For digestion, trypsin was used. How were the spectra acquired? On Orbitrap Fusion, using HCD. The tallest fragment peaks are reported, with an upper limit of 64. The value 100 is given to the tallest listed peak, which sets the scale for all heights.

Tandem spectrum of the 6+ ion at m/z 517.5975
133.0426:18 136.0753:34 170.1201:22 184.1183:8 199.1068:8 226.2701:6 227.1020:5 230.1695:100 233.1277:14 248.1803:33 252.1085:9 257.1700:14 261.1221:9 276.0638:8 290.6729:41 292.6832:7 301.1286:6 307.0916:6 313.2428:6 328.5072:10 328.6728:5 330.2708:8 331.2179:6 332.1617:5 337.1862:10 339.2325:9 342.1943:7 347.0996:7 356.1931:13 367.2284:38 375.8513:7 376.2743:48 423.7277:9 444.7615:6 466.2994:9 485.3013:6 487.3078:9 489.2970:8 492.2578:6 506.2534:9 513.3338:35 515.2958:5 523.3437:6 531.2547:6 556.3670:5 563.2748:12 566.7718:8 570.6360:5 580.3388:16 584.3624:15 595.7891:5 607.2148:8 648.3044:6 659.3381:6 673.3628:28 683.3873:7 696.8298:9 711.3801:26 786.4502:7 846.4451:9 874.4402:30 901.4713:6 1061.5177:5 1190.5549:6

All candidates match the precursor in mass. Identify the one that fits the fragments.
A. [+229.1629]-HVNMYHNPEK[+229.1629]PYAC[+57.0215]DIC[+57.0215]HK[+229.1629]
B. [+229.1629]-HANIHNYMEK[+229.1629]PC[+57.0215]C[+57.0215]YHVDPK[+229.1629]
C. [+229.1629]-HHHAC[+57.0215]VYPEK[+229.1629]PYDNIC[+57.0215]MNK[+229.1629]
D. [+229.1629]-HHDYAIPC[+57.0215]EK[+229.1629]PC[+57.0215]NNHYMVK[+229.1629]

A - [+229.1629]-HVNMYHNPEK[+229.1629]PYAC[+57.0215]DIC[+57.0215]HK[+229.1629]. Matched b and y ions by option: 23 for A, 3 for B, 3 for C and 4 for D.

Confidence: almost certain, 99%
Marked peaks:
133.0426	immonium C(cam)
136.0753	immonium Y
184.1183	b1++
199.1068	int. PE-CO
227.1020	int. PE
230.1695	whole tag
233.1277	int. PY-CO
252.1085	int. HN
257.1700	y2++
261.1221	int. PY
276.0638	int. C[+57.0215]D
290.6729	b3++
301.1286	int. YH
328.6728	y3-NH3++
332.1617	int. PYA
337.1862	y3++
339.2325	a1
347.0996	int. AC[+57.0215]D
356.1931	b4++
367.2284	b1
375.8513	b7+++
376.2743	y1
466.2994	b2
487.3078	int. EK[+229.1629]
506.2534	b6++
513.3338	y2
531.2547	y6++
563.2748	b7++
566.7718	y7++
580.3388	b3
584.3624	int. PEK[+229.1629]
607.2148	int. PYAC[+57.0215]D
648.3044	y8++
659.3381	y12+++
673.3628	y3
683.3873	a4
696.8298	y9++
711.3801	b4
786.4502	y4
846.4451	b10-NH3++
874.4402	b5
901.4713	y5